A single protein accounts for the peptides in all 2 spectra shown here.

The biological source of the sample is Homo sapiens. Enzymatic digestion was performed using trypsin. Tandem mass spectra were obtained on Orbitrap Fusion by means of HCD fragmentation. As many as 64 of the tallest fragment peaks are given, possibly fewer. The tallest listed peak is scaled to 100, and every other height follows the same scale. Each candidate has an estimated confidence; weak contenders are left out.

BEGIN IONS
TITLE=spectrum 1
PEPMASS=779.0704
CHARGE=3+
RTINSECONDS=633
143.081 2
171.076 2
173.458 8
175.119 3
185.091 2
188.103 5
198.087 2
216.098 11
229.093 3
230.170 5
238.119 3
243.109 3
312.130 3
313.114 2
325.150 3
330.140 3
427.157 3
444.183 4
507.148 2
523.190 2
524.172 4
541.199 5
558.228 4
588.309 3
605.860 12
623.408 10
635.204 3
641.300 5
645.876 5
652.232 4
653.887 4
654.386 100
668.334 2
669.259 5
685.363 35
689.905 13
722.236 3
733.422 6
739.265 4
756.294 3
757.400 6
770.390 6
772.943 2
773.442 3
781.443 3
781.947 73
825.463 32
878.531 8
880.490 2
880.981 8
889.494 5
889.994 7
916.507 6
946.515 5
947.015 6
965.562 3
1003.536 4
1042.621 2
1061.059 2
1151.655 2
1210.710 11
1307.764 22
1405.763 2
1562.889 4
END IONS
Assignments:
175.119  y1
185.091  int. SP
188.103  a2
198.087  b2-H2O
216.098  b2
229.093  int. NN
230.170  intact tag
243.109  int. NQ
312.130  b3-H2O
313.114  b3-NH3
330.140  b3
427.157  b4-NH3
444.183  b4
541.199  b5-NH3
558.228  b5
588.309  y5
605.860  y9 2+
623.408  int. PPAK[TMT6plex]
645.876  y10-NH3 2+
654.386  y10 2+
668.334  y6-NH3
669.259  b6-NH3
685.363  y6
689.905  y11 2+
733.422  y12 2+
756.294  b7-NH3
772.943  y13-H2O 2+
773.442  y13-H2O 2+ iso1
781.947  y13 2+
825.463  y14 2+
880.490  y15-H2O 2+
880.981  y15-NH3 2+
889.494  y15 2+
889.994  y15 2+ iso1
946.515  y16 2+
947.015  y16 2+ iso1
1003.536  y17 2+
1042.621  y7
1210.710  y9
1307.764  y10
1562.889  y13
Possible sequences:
- NTNNNQSPSAPPAK[TMT6plex]PPSTQR (99%)

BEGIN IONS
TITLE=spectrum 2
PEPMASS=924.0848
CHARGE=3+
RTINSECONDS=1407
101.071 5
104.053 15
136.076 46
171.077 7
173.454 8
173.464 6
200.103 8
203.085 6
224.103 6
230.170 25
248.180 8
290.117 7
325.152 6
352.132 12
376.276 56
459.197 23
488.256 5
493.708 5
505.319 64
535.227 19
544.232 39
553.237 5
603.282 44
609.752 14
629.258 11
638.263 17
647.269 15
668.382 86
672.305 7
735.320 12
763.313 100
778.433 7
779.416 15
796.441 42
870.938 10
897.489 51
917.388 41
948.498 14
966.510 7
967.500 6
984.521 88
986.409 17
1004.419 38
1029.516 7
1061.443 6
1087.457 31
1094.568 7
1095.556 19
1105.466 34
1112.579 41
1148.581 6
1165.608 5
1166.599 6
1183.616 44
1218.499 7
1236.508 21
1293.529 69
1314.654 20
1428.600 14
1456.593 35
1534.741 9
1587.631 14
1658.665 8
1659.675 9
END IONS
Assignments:
101.071  imm. Q
104.053  imm. M
136.076  imm. Y
200.103  int. AQ
203.085  int. MA
230.170  intact tag
290.117  int. TMG
352.132  int. MGY
376.276  y1
488.256  b2
505.319  y2
603.282  b3
668.382  y3
735.320  a4
763.313  b4
778.433  y4-H2O
779.416  y4-NH3
796.441  y4
897.489  y5
917.388  b6
966.510  y6-H2O
967.500  y6-NH3
984.521  y6
986.409  b7-H2O
1004.419  b7
1087.457  b8-H2O
1094.568  y7-H2O
1095.556  y7-NH3
1105.466  b8
1112.579  y7
1165.608  y8-H2O
1166.599  y8-NH3
1183.616  y8
1218.499  b9-H2O
1236.508  b9
1293.529  b10
1314.654  y9
1428.600  a11
1456.593  b11
1534.741  y11
1587.631  b12
1658.665  b13
1659.675  b13 iso1
Possible sequences:
- [TMT6plex]-EEDC[Carbamidomethyl]PGSTMGYMAQSTQYEK[TMT6plex] (99%)

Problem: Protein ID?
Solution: A-kinase anchor protein 4 (AKAP4, Q5JQC9).

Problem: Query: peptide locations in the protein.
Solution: NTNNNQSPSAPPAKPPSTQR (184-203), EEDCPGSTMGYMAQSTQYEK (567-586).

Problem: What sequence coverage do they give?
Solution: 5% coverage, from 40 of 854 residues.